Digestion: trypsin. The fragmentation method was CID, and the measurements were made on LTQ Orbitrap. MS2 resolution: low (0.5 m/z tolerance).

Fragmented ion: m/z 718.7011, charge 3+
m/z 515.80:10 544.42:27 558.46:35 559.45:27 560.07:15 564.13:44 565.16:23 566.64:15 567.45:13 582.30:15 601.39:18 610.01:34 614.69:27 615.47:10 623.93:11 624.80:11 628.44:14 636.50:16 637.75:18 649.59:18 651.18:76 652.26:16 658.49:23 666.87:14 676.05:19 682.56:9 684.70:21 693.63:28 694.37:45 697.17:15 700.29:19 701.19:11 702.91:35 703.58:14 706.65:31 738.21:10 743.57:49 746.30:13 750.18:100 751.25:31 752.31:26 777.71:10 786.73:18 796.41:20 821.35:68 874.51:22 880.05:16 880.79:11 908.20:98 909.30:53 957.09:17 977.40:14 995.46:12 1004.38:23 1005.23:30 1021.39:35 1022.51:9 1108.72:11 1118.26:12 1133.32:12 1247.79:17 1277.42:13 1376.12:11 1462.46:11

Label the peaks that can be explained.
564.13 -> y4, 651.18 -> y5, 750.18 -> y6, 821.35 -> y7, 908.20 -> y8, 1021.39 -> y9, 697.17 -> y12^2+, 957.09 -> y18^2+, 1005.23 -> b10, 1133.32 -> b11, 623.93 -> b12^2+, 702.91 -> b14^2+, 558.46 -> b11-H2O^2+, 743.57 -> b15-H2O^2+, 880.05 -> b17-H2O^2+, 995.46 -> b19-H2O^2+, 1004.38 -> b19^2+ or y9-NH3, 652.26 -> y5 iso1, 751.25 -> y6 iso1, 909.30 -> y8 iso1, 1022.51 -> y9 iso1

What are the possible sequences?
#1 IKTGFGTGGWQLSAVSWC(cam)AK: almost certain

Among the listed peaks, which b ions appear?
b10, b11, b12 and b14.

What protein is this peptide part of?
GMP reductase (guaC, A0A2T5IK28), residues 178 to 197.

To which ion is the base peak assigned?
The ion at m/z 750.18 is y6, corresponding to the last 6 residues (VSWCAK), charge 1+.